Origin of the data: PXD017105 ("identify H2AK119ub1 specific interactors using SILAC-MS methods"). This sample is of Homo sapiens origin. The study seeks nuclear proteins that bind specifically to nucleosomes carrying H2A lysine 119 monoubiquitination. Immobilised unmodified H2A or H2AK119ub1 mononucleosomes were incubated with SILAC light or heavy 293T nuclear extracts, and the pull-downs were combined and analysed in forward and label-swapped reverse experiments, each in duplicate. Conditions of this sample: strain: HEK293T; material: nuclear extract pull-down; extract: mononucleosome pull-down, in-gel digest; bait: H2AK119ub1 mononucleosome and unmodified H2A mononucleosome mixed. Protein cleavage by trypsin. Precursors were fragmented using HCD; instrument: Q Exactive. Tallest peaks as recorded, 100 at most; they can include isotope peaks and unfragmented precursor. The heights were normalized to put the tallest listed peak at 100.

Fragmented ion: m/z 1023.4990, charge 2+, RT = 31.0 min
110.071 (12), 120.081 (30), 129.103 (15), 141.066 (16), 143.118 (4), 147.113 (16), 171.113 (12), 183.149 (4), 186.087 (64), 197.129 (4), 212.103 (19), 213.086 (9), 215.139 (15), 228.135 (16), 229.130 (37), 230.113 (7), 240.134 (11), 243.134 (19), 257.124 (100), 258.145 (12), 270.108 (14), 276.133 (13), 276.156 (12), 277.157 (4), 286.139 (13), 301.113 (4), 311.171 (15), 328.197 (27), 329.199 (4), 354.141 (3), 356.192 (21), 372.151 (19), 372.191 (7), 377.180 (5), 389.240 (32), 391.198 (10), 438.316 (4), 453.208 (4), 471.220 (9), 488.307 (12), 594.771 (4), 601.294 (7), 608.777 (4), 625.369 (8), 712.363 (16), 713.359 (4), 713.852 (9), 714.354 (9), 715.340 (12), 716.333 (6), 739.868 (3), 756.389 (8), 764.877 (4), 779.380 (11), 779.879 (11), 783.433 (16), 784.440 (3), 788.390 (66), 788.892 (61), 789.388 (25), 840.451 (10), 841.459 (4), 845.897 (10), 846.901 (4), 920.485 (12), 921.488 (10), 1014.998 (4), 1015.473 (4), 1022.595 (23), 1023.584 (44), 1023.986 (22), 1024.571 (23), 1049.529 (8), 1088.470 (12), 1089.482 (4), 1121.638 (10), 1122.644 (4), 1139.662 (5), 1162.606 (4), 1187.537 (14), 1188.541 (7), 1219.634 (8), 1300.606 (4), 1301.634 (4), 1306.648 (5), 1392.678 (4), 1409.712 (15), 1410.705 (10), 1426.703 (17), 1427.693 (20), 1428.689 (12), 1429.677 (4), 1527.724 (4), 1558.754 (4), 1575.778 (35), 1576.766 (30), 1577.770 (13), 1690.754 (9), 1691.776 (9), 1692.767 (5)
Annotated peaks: 110.071 [imm(H)]; 129.103 [y1-18]; 143.118 [int AV-28]; 147.113 [y1]; 171.113 [int AV]; 186.087 [b3]; 213.086 [int DP]; 215.139 [int LE-28]; 229.130 [a4]; 243.134 [int LE]; 257.124 [b4]; 258.145 [y2-18]; 270.108 [int PD(cam)]; 276.156 [y2]; 277.157 [y2 isotope]; 286.139 [int AVD]; 328.197 [a5]; 329.199 [a5 isotope]; 354.141 [int EHS]; 356.192 [b5]; 389.240 [y3]; 453.208 [b6-18]; 471.220 [b6]; 488.307 [y4]; 625.369 [y5]; 739.868 [y13(2+)]; 779.380 [y14-18(2+)]; 779.879 [y14-18(2+) isotope]; 783.433 [y7]; 784.440 [y7 isotope]; 788.390 [y14(2+)]; 788.892 [y14(2+) isotope]; 789.388 [y14(2+) 2nd isotope]; 845.897 [y15(2+)]; 920.485 [y8]; 921.488 [y8 isotope]; 1049.529 [y9]; 1162.606 [y10]; 1219.634 [y11]; 1558.754 [y14-17]; 1575.778 [y14]
Best candidate: GGAAVDPD(cam)SGLEHSAHVLEK
Match probability: 0.70